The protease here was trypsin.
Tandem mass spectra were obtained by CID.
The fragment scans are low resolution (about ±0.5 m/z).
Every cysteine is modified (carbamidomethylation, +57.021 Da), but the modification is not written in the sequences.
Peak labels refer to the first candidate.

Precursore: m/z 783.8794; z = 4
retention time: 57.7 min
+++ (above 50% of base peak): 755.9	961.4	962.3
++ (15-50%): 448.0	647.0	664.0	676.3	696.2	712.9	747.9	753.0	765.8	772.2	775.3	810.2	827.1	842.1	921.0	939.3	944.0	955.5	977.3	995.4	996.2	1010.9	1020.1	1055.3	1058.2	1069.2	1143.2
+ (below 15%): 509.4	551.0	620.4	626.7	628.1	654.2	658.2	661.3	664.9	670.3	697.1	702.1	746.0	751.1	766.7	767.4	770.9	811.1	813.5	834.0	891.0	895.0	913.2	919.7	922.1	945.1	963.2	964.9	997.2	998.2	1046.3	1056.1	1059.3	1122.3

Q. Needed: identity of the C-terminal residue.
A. K, that is, lysine.

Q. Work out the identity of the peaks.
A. 654.2 -> b5, 664.0 -> b18+++, 676.3 -> b11++, 696.2 -> y6, 753.0 -> b6, 775.3 -> b20+++, 810.2 -> y7, 811.1 -> y7 isotope, 961.4 -> y25+++, 964.9 -> y17++, 995.4 -> b18++, 996.2 -> y8, 997.2 -> y8 isotope, 1058.2 -> y19++, 1143.2 -> y9

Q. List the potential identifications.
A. IHNCEVHQGEFGKPGSVIFWNYTLDGK, probability 0.99

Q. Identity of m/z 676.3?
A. Ion: b11++. m/z: 676.3. Corresponds to the first 11 residues (IHNCEVHQGEF), charge 2+.